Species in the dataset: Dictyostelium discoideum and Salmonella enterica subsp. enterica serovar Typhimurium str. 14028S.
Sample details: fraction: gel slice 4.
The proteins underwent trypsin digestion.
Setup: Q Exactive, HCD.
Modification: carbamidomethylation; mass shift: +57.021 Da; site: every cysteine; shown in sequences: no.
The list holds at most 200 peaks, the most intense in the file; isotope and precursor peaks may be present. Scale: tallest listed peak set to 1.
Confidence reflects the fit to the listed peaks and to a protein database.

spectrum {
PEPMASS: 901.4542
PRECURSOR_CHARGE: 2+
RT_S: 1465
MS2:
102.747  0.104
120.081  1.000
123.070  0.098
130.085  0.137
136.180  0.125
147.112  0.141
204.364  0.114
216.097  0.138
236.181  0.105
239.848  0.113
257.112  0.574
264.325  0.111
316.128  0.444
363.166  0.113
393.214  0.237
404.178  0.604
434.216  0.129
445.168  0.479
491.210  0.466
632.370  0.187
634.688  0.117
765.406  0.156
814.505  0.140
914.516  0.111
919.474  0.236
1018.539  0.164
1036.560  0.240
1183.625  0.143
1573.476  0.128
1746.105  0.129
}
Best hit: (+27.99)-EVFSQFGTITSAIVM(+15.99)K
Estimated confidence: 90%
Lower-ranked matches: none close
Modified residues: formylation on the N-terminus and oxidation on M15; Molecular formula: C81H128N18O26S; Calculated mass: 1800.8968 Da; Mass error: -1.6 ppm; Intensity explained: 59%; Backbone bonds with an ion: 8 of 15; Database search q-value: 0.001; Protein match: Polyadenylate-binding protein 1-A (pabpc1A, Q54BM2); Protein positions: 302-317; Neutral mass: 1800.894 Da
Peaks accounted for: immonium F (120.081); y1-NH3 (130.085); y1 (147.112); SQ internal (216.097); b2 (257.112); FSQ internal (363.166); y3 (393.214); b3 (404.178); b4 (491.210); y7 (765.406); y10-H2O (1018.539); y10 (1036.560); y11 (1183.625)